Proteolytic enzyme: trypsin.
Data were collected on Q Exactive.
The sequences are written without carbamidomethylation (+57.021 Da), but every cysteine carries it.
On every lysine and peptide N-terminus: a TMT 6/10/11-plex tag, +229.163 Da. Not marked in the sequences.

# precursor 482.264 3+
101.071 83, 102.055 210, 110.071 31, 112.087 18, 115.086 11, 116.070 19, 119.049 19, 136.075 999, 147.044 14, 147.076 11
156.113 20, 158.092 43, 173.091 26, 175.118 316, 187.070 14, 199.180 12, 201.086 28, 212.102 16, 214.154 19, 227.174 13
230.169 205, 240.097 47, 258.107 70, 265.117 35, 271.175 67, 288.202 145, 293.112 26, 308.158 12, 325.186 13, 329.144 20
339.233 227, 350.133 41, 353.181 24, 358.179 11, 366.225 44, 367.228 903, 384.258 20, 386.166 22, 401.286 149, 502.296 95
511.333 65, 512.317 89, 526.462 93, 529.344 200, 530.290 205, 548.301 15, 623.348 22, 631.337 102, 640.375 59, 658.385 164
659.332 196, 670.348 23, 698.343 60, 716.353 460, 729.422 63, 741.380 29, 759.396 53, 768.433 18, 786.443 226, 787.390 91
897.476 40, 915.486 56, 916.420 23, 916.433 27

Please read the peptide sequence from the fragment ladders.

For the precursor at m/z 482.264 in charge state 3+, the neutral mass is 1443.770 Da.

With water plus a proton (19.018) as the starting point, the y ladder from the C-terminus reads:
y1 175.118: +156.100 = R
y2 288.202: +113.084 = L/I
y3 401.286: +113.084 = L/I
y4 529.344: +128.058 = Q
y5 658.385: +129.041 = E
y6 729.422: +71.037 = A
y7 786.443: +57.021 = G
y8 915.486: +129.043 = E
From: last y ion; to: whole peptide (MH+); difference: 529.29 = a gap, perhaps H + Y, or N + W, after taking off the terminal +229.16

The b ladder begins at 1.007 (a proton) and is read from the N-terminus:
b1 367.228: +366.221 = H with the terminal +229.16
b2 530.290: +163.062 = Y
b3 659.332: +129.042 = E
b4 716.353: +57.021 = G
b5 787.390: +71.037 = A
b6 916.433: +129.043 = E

Result: HYEGAEQILR, 1443.767 Da (calculated). The ladders do not distinguish L from I.

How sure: 99%
Peak labels: 136.075: immonium Y | 367.228: b1 | 716.353: b4 | 175.118: y1 | 339.233: a1 | 786.443: y7 | 102.055: immonium E | 530.290: b2 | 230.169: whole tag | 529.344: y4 | 659.332: b3 | 658.385: y5 | 401.286: y3 | 288.202: y2 | 631.337: a3 | 502.296: a2 | 787.390: b5 | 512.317: y4-NH3 | 101.071: immonium Q | 258.107: internal-EQ | 271.175: y2-NH3 | 511.333: y4-H2O | 729.422: y6 | 698.343: b4-H2O | 640.375: y5-H2O | 915.486: y8 | 759.396: a5 | 240.097: internal-EQ-H2O | 158.092: y1-NH3 | 350.133: internal-YEG | 897.476: y8-H2O | 265.117: internal-YE-CO | 110.071: immonium H | 201.086: internal-AE | 916.433: b6 | 293.112: internal-YE | 173.091: internal-AE-CO | 386.166: internal-GAEQ | 329.144: internal-AEQ | 384.258: y3-NH3 | 768.433: y7-H2O | 112.087: immonium R-NH3 | 187.070: internal-EG | 227.174: internal-IL | 199.180: internal-IL-CO